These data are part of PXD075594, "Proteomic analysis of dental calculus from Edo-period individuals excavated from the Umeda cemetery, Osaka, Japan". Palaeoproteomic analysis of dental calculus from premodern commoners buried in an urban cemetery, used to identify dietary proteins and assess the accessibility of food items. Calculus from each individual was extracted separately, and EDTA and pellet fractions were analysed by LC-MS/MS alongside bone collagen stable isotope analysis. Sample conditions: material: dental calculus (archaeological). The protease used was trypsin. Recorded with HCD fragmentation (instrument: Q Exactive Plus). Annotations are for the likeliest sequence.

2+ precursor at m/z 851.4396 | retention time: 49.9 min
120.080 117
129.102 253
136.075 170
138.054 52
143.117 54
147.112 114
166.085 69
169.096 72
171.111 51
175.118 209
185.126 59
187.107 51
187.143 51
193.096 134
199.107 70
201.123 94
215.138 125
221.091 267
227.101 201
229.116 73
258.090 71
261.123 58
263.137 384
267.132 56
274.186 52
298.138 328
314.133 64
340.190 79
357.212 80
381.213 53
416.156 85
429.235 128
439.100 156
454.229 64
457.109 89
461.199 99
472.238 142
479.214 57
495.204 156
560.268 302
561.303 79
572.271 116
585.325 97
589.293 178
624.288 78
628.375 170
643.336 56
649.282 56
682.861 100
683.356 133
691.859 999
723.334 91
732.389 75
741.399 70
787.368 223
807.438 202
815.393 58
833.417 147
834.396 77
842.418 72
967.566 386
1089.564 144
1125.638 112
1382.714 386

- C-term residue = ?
  Arginine, i.e. R.

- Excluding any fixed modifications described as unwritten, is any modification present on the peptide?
  Affirmative: carbamidomethylation on C5.

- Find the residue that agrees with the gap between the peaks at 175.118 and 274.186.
  The step is 99.068; valine (V) has residue mass 99.068 and matches it.

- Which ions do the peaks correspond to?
  175.12 = y1, 274.19 = y2, 628.38 = y6, 967.57 = y9, 1125.64 = y11, 643.34 = y12²⁺, 1382.71 = y13, 691.86 = y13²⁺, 741.40 = y14²⁺, 221.09 = b2, 682.86 = y13-H2O²⁺, 683.36 = y13-NH3²⁺, 732.39 = y14-H2O²⁺, 193.10 = a2, 357.21 = int SVAV, 416.16 = int PC(cam)GT, 136.08 = Imm-Y

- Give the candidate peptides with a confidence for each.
    GYVPC(cam)GTPNKPSVAVR (prob. 99%)

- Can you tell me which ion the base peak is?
  m/z 691.859 is y13²⁺: the last 13 residues (PCGTPNKPSVAVR), charge 2+.

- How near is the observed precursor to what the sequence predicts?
  The m/z should be 851.4407 in theory, so the error is -1.3 ppm.